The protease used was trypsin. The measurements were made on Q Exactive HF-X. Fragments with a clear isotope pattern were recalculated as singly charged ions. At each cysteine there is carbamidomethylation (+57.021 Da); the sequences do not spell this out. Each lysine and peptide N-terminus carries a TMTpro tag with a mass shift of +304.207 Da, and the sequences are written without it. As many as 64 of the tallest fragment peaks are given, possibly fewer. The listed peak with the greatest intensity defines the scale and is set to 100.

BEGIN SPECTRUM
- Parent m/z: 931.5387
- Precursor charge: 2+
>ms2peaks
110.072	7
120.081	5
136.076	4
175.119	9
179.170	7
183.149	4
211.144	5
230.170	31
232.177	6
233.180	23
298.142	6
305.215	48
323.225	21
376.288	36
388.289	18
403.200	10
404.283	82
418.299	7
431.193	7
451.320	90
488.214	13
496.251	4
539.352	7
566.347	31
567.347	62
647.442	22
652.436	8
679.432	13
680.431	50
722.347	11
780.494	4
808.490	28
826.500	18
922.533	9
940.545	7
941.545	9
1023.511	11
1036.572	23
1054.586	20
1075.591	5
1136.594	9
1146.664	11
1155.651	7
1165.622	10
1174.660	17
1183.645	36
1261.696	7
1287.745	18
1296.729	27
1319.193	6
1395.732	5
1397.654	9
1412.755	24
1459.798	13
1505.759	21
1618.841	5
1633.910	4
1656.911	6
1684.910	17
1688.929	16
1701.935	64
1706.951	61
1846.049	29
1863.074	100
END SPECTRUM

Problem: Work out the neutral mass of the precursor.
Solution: Subtract 1.00728 from the m/z and multiply the result by 2: 1861.063 Da.

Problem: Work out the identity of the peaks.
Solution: y1 451.32; y2 566.35; y3 679.43; y4 826.50; y5 940.55; y6 1054.59; b1 404.28; b2 567.35; b3 680.43; b4 808.49; b5 922.53; b6 1036.57; b7 1183.65; b8 1296.73; a1 376.29; a2 539.35; a3 652.44; a4 780.49; a7 1155.65; Imm-F 120.08; Imm-Y 136.08; intact tag 305.22

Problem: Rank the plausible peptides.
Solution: VYLQNNFIDK
Probability: 0.99

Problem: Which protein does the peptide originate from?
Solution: Prolargin isoform X1 (PRELP, A0A9F5ITW7), residues 132 to 141.